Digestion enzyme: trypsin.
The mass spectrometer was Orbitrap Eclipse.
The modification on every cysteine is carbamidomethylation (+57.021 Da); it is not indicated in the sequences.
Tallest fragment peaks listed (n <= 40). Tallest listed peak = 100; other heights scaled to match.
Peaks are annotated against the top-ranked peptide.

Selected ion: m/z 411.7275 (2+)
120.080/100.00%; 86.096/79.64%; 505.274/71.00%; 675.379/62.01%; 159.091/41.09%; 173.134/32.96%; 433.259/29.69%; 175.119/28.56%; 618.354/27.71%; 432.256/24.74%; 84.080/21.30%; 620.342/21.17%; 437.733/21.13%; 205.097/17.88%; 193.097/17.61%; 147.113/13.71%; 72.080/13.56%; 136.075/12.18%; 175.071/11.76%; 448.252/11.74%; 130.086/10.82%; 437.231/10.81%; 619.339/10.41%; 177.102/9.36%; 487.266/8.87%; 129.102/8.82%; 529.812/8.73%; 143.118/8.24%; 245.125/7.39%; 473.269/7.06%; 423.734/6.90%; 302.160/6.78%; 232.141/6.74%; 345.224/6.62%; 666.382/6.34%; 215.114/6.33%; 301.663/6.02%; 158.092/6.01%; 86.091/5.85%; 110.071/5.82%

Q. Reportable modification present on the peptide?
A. No, none.

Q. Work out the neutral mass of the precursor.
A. That works out to 821.440 Da: (m/z − 1.00728) × 2.

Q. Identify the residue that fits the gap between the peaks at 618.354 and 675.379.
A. The gap amounts to 57.025; the matching residue is glycine (G) at residue mass 57.021.

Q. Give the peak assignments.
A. 175.119 = y1+ +R, 448.252 = y4+ +SVS, 505.274 = y5+ +G, 618.354 = y6+ +L, 675.379 = y7+ +G, 205.097 = b2+ +FG, 158.092 = y1-NH3+, 245.125 = y2-NH3+, 487.266 = y5-H2O+, 177.102 = a2+, 72.080 = imm(V), 86.096 = imm(L/I), 120.080 = imm(F)

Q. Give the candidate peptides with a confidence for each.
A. FGLGSVSR
Estimated confidence: 99%

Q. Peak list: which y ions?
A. y1, y4, y5, y6 and y7.

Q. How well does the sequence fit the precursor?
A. Since the calculated m/z is 411.7271, the error works out to +1.1 ppm.

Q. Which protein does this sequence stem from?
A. C3H1-type domain-containing protein (TGME49_247450, A0A125YQ84), residues 976 to 983.

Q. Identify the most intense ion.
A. m/z 120.080 represents imm(F), namely the immonium ion of phenylalanine.